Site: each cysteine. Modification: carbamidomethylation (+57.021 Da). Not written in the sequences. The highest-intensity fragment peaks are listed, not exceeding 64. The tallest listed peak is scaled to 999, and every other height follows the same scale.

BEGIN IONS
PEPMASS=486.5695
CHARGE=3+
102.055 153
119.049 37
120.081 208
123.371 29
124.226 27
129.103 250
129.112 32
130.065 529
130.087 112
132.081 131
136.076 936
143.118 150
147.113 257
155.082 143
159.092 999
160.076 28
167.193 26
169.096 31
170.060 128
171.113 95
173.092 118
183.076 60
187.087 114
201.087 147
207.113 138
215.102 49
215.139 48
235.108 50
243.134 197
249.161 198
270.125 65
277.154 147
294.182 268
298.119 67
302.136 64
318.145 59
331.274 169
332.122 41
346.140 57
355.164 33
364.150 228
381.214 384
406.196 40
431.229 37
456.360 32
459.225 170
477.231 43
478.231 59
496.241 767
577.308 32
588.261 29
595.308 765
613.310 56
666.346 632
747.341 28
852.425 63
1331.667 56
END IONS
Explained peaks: 147.11 is y1, 294.18 is y2, 381.21 is y3, 496.24 is y4, 595.31 is y5, 666.35 is y6, 852.43 is y7, 201.09 is b2, 364.15 is b3, 477.23 is b4, 129.10 is y1-H2O, 130.09 is y1-NH3, 277.15 is y2-NH3, 478.23 is y4-H2O, 183.08 is b2-H2O, 346.14 is b3-H2O, 459.23 is b4-H2O, 588.26 is b5-H2O, 102.06 is a1, 173.09 is a2, 143.12 is internal AV-CO, 171.11 is internal AV, 207.11 is internal AY-CO, 215.10 is internal VD, 215.14 is internal LE-CO, 235.11 is internal AY, 243.13 is internal LE, 302.14 is internal VDS, 406.20 is internal YLE, 120.08 is immonium F, 136.08 is immonium Y, 159.09 is immonium W
Hits:
1) EAYLEWAVDSFK [near certain]
Precursor error: -0.5 ppm
Backbone bonds with an ion: 10 of 11
Species: Verticillium dahliae
Measured neutral mass: 1456.687 Da
Order taken from the database: E1-A2

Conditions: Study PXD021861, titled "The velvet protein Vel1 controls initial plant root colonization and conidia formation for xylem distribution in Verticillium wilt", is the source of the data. Sample: Verticillium dahliae JR2. The sample: strain: JR2; material: mycelium; medium: potato dextrose medium; time: 72 h growth; extract: GFP-Trap affinity pull-down. enzyme=trypsin. Instrument: Q Exactive HF. Processing: isotope clusters collapsed and converted to charge 1; other peaks left as measured.